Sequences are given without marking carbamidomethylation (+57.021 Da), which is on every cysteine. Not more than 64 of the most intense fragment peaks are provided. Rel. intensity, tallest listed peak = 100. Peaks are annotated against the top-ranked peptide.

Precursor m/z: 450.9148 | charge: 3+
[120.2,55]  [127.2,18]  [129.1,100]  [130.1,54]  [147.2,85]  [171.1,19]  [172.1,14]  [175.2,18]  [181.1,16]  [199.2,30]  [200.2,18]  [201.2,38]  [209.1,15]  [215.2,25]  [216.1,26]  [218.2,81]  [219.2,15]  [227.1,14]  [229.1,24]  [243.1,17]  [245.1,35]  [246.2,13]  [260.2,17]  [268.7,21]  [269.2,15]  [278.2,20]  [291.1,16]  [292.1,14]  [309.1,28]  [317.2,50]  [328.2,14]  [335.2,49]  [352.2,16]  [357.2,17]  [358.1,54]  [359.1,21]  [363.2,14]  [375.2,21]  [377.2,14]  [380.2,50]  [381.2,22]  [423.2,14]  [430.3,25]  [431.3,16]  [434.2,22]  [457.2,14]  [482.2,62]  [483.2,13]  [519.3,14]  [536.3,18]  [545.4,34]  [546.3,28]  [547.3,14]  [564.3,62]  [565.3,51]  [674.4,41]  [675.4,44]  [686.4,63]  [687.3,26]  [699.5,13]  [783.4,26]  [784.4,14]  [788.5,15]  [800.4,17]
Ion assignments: [(129.1, "y(1)-H2O"), (147.2, "y(1)"), (218.2, "y(2)"), (291.1, "b(3)-H2O"), (309.1, "b(3)"), (317.2, "y(3)"), (352.2, "a(4)"), (363.2, "b(4)-NH3"), (380.2, "b(4)"), (423.2, "a(5)"), (430.3, "y(4)"), (434.2, "b(5)-NH3"), (545.4, "y(5)"), (564.3, "b(6)"), (674.4, "y(6)")]
Proposed sequence: GNHAAILEDIVAK
Posterior probability: 0.99
Chemical formula: C59H99N17O19 | Monoisotopic mass: 1349.7303 Da | Precursor mass error: -5.7 ppm | Bonds covered: 9 of 12 | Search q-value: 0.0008 | Source protein: ATP synthase subunit alpha (AB1Y20_004605, A0AB34IZR1) | Residues: 544-556 | Observed mass: 1349.723 Da | Order taken from the database: G1-H3, A5-I6

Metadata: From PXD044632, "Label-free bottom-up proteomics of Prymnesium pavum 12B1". Species of origin: Prymnesium parvum. The sample: strain: 12B1; material: lyophilized cell pellet; extract: tryptic peptides (urea/SDS lysate). Proteins were cut into peptides with trypsin. Note that the data were acquired on Orbitrap Fusion with HCD fragmentation. Fragment tolerance: 0.5 m/z.